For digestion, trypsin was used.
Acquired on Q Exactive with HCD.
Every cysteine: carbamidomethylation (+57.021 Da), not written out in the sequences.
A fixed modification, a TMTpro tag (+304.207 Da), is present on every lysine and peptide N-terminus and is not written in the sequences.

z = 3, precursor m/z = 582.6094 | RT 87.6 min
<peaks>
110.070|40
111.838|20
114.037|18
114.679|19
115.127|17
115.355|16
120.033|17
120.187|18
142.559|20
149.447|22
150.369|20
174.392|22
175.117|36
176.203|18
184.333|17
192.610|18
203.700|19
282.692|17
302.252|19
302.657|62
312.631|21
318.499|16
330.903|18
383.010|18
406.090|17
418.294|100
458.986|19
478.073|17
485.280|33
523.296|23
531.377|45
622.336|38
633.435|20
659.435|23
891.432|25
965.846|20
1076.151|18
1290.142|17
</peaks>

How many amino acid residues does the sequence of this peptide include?
A total of 11 residues.

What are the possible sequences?
LIQAS(ph)EHS(ph)LQR [near certain]

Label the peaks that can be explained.
175.117 = y1 +R, 418.294 = b1 +L, 531.377 = b2 +I, 659.435 = b3 +Q, 485.280 = y4-H3PO4, 622.336 = y5-H3PO4, 110.070 = imm(H)

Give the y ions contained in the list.
y1.